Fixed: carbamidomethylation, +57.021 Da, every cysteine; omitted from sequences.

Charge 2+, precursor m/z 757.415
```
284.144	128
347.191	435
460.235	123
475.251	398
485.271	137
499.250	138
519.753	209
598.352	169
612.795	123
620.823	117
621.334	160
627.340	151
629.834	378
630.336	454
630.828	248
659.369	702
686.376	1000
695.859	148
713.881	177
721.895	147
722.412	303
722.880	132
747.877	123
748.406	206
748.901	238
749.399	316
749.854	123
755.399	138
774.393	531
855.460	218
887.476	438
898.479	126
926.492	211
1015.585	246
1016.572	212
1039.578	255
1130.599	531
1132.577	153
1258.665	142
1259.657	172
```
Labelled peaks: 347.19 (y3+) | 475.25 (y4+) | 485.27 (internal IQDK) | 499.25 (b5+) | 620.82 (y11-H2O++) | 627.34 (b6+) | 629.83 (y11++) | 630.34 (y11++ M+1) | 659.37 (y6+) | 686.38 (y12++) | 721.90 (y13++) | 722.41 (b7-H2O+) | 748.41 (precursor-H2O++) | 748.90 (precursor-NH3++) | 749.40 (precursor-NH3++ M+1) | 774.39 (y7+) | 855.46 (b8+) | 887.48 (y8+) | 926.49 (b9+) | 1015.59 (y9+) | 1039.58 (b10+) | 1130.60 (y10+) | 1258.67 (y11+)
Peptide call: AAIQDKIDALQAEK
P(correct): 0.99
Formula: C65H112N18O23; Cleavages seen: 11 of 13; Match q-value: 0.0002; From protein: Tapemeasure protein (22, Q9B099); Residues: 696-709; Precursor neutral mass: 1512.815 Da; Order not fixed by the main ion series: A12-K14

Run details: The specimen is from Mycobacterium phage Bxb1. Highly purified mycobacteriophage Bxb1 particles were digested to identify the proteins associated with the phage particle. A single run of purified phage particles was analysed. Sample conditions: material: purified phage particles; extract: SDS lysate, S-trap tryptic digest. enzyme=trypsin. The instrument in this experiment was timsTOF Pro 2.